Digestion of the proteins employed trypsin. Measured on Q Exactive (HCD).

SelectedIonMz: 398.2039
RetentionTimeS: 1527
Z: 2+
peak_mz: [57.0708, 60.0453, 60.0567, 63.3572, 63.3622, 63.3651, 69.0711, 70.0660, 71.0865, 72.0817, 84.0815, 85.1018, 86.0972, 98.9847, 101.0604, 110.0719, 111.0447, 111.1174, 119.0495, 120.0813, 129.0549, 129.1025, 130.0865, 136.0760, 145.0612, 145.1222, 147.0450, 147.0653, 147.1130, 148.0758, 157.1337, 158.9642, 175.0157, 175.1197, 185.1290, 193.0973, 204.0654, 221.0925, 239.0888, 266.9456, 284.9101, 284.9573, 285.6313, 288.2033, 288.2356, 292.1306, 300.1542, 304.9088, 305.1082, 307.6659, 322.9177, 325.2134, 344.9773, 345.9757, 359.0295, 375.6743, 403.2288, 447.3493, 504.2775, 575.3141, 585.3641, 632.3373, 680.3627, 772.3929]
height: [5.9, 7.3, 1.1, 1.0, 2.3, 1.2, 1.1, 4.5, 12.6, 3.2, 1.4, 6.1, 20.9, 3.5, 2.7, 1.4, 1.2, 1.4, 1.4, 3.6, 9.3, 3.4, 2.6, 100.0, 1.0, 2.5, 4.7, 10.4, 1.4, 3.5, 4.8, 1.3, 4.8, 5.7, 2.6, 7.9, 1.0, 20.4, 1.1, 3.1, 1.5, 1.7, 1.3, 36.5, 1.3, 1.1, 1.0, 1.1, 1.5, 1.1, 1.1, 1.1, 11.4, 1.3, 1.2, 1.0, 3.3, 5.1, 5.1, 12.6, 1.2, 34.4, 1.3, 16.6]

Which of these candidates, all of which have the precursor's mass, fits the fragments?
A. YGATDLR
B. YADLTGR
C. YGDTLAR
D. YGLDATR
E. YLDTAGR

Choice A (YGATDLR).

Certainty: 99%
Matched peaks: 86.0972: imm L/I | 136.0760: imm Y | 175.1197: y1 | 193.0973: a2 | 221.0925: b2 | 288.2033: y2 | 292.1306: b3 | 307.6659: y6-18^2+ | 403.2288: y3 | 504.2775: y4 | 575.3141: y5 | 632.3373: y6